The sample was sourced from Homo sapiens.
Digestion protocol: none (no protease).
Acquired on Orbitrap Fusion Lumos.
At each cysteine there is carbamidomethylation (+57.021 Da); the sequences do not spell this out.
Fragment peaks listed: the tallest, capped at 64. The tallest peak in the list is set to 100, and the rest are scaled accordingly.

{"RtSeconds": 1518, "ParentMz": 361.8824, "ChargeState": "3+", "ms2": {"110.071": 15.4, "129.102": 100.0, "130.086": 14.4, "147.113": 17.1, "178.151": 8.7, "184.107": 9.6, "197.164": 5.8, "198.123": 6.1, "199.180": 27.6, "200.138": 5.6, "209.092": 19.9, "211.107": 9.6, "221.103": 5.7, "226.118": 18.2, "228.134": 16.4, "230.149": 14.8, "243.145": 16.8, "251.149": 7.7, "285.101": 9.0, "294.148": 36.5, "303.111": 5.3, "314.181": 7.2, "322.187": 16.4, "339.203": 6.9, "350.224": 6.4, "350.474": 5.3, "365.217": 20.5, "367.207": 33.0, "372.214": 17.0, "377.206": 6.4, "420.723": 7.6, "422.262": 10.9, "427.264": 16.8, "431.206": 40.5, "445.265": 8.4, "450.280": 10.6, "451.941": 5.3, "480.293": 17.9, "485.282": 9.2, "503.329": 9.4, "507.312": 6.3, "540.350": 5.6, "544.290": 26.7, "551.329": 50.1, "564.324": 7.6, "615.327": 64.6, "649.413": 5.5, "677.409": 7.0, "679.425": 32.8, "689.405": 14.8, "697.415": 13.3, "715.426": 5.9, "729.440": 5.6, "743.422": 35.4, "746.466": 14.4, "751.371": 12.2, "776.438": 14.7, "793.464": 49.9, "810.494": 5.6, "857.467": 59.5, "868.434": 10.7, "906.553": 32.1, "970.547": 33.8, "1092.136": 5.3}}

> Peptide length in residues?
9 residues in total.

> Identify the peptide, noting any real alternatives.
ILNKAIHM(+15.99)K
Estimated confidence: confident, 99%

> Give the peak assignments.
ion	m/z
y1	147.113
y2	294.148
y3	431.206
y4	544.290
y5	615.327
y6	743.422
y6^2+	372.214
y7	857.467
y8	970.547
b5	540.350
y1-18	129.102
y1-17	130.086
y2-64	230.149
y3-64	367.207
y4-64	480.293
y5-64	551.329
y6-64	679.425
y7-64	793.464
y7-17^2+	420.723
y8-64	906.553
a2	199.180
int NKA	314.181
int AIH	322.187
int LNKA	427.264
int KAIH	450.280
immonium H	110.071

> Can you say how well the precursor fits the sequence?
The deviation from the calculated m/z of 361.8830 is -1.5 ppm.